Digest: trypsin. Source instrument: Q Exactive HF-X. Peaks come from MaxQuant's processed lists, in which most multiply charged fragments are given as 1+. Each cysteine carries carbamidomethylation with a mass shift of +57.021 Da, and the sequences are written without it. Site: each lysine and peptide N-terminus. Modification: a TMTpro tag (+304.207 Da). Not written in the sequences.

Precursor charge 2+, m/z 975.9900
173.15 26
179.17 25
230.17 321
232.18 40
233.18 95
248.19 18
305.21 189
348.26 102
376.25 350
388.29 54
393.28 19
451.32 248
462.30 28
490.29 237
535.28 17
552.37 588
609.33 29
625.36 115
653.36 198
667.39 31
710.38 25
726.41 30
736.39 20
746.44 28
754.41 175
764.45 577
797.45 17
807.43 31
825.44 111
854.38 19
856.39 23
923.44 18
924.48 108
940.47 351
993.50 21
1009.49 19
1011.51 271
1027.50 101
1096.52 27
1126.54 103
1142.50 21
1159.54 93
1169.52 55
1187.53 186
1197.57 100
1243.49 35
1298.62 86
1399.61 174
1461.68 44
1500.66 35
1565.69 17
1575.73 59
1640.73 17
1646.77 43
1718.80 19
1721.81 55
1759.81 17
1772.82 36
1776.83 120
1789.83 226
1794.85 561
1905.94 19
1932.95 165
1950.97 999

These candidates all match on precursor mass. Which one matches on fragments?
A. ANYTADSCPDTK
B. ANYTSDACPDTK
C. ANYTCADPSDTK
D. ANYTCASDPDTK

Choose A, ANYTADSCPDTK.

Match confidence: 0.99
Matched peaks: precursor at 1950.97, y2 at 552.37, y4 at 764.45, b6 at 940.47, b1 at 376.25, y6 at 1011.51, y1 at 451.32, b2 at 490.29, b3 at 653.36, intact tag at 305.21, b8 at 1187.53, b4 at 754.41, b10 at 1399.61, a3 at 625.36, b5 at 825.44, y5 at 924.48, y7 at 1126.54, a1 at 348.26, b7 at 1027.50, y8 at 1197.57, a8 at 1159.54, y9 at 1298.62, y11 at 1575.73, b8-H2O at 1169.52, y10 at 1461.68, b11 at 1500.66, b5-H2O at 807.43, y3 at 667.39, a4 at 726.41, a2 at 462.30, y4-H2O at 746.44, y6-H2O at 993.50, b4-H2O at 736.39, b7-H2O at 1009.49, b6-NH3 at 923.44, a5 at 797.45